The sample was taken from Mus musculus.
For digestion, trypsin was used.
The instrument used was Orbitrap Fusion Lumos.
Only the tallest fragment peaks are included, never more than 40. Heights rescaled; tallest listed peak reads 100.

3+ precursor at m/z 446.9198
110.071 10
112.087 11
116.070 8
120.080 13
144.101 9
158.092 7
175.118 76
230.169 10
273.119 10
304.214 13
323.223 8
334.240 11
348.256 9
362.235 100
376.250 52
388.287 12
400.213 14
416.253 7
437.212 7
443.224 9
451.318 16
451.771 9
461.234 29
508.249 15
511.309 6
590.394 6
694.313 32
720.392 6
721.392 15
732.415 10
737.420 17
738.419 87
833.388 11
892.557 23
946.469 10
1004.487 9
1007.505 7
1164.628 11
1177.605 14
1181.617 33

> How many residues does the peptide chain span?
A total of 9 residues.

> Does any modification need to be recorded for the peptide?
Yes, it bears a TMTpro tag on the N-terminus.

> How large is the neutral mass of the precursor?
1337.738 Da, from (m/z − 1.00728) × 3.

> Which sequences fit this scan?
(tmtpro)-AIRGEAFDR (high, 99%)

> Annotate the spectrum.
112.09 imm R-NH3, 120.08 imm F, 158.09 y(1)-NH3+, 175.12 y(1)+, 273.12 y(2)-NH3+, 323.22 b(3)++, 348.26 a(1)+, 376.25 b(1)+, 416.25 b(5)++, 437.21 y(3)+, 451.77 b(6)++, 508.25 y(4)+, 694.31 y(6)+, 833.39 y(7)-NH3+, 946.47 y(8)-NH3+, 1164.63 b(8)+

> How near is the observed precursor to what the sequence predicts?
The m/z calculates to 446.9198, so the error is -0.1 ppm.

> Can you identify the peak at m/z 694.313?
mz=694.313; ion=y(6)+; description=the last 6 residues (GEAFDR), charge 1+

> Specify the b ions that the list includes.
b1, b3, b5, b6 and b8.

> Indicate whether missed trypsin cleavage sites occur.
The chain stayed uncut after R3, which makes 1.